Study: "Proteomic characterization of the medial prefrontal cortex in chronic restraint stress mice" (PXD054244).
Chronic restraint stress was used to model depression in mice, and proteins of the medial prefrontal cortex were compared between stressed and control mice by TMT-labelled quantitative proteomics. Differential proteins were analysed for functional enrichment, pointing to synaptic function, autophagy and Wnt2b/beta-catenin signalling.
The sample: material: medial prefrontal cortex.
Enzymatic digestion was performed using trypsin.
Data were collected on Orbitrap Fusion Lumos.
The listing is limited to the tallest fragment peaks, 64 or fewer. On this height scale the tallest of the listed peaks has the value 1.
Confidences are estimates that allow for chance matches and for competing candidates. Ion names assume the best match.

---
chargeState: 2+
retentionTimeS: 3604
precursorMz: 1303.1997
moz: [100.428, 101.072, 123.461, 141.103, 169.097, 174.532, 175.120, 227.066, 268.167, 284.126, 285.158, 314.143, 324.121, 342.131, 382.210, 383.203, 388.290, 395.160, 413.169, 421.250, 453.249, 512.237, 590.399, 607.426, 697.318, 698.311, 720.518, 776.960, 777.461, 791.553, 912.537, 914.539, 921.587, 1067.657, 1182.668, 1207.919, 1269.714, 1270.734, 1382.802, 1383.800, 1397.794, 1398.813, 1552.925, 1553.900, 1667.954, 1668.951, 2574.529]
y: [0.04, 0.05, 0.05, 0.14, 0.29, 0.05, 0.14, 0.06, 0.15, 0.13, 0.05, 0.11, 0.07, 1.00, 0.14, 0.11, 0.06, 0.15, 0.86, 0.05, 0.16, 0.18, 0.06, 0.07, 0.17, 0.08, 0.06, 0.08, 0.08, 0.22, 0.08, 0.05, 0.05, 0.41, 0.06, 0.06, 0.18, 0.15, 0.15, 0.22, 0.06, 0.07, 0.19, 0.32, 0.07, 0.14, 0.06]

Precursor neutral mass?
2604.385 Da, calculated as (m/z − 1.00728) × 2.

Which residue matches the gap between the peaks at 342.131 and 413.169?
Difference 71.038, in line with alanine (A) (residue mass 71.037).

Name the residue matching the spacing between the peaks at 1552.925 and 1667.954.
Difference 115.029, in line with aspartate (D) (residue mass 115.027).

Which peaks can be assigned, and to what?
175.120 (y1); 607.426 (y2); 720.518 (y3); 791.553 (y4); 1067.657 (y6); 1182.668 (y7); 1269.714 (y8); 1382.802 (y9); 1552.925 (y11); 776.960 (y11^2+); 1667.954 (y12); 342.131 (b3); 413.169 (b4); 512.237 (b5); 697.318 (b7); 590.399 (y2-NH3); 227.066 (b2-H2O); 324.121 (b3-H2O); 395.160 (b4-H2O); 141.103 (internal-PA-CO); 169.097 (internal-PA); 268.167 (internal-PAV); 284.126 (internal-DPA); 285.158 (internal-AVN); 382.210 (internal-PAVN); 453.249 (internal-PAVNA); 101.072 (Q immonium); 777.461 (y11^2+ 13C); 1383.800 (y9 13C)

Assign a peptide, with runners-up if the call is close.
- [+42.0106]-SDPAVNAQLDGIISDFEALK[+304.2071]R (99%)

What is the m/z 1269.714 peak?
m/z 1269.714 is labelled y8, which refers to the last 8 residues (SDFEALKR), charge 1+.

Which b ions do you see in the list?
b3, b4, b5 and b7.

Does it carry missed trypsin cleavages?
Missed cleavage count: 1; located after K20.